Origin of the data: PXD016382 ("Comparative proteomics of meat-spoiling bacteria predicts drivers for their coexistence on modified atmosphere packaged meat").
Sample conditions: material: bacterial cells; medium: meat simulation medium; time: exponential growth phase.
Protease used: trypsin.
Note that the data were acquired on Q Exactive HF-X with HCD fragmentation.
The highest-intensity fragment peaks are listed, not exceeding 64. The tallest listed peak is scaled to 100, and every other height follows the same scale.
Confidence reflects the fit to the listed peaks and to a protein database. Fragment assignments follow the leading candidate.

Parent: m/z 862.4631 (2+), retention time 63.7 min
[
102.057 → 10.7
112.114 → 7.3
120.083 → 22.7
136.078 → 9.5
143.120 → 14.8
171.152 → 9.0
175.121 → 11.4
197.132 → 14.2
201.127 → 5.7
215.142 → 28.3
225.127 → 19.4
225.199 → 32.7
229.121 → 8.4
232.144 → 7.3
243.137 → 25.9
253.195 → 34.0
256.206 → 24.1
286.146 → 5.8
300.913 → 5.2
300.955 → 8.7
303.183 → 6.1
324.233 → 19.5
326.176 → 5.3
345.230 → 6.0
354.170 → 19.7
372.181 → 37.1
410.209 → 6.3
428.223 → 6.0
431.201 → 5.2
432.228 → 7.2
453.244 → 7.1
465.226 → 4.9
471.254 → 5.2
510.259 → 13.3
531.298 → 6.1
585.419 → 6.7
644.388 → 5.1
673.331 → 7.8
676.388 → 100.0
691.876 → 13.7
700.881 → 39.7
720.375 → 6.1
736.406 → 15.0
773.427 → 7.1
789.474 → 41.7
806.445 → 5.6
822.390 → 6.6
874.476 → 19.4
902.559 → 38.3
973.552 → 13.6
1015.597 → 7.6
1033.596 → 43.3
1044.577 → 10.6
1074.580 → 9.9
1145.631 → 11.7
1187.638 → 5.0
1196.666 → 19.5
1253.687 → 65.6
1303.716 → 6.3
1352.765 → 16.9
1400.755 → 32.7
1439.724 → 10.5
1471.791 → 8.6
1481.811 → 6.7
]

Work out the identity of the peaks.
175.121 [y1]; 232.144 [y2]; 345.230 [y3]; 676.388 [y6]; 789.474 [y7]; 902.559 [y8]; 1033.596 [y9]; 1196.666 [y10]; 1253.687 [y11]; 1352.765 [y12]; 1481.811 [y13]; 243.137 [b2]; 372.181 [b3]; 471.254 [b4]; 822.390 [b7]; 225.127 [b2-H2O]; 354.170 [b3-H2O]; 453.244 [b4-H2O]; 510.259 [b5-H2O]; 673.331 [b6-H2O]; 102.057 [a1]; 215.142 [a2]; 201.127 [internal EV-CO]; 229.121 [internal EV]; 286.146 [internal EVG]; 324.233 [internal LLP]; 465.226 [internal GYML]; 136.078 [immonium Y]

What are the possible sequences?
EIEVGYMLLPAYIGR (very likely, 90%)

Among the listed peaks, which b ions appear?
b2, b3, b4 and b7.

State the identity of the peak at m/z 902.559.
The peak at m/z 902.559 is y8: the last 8 residues (LLPAYIGR), charge 1+.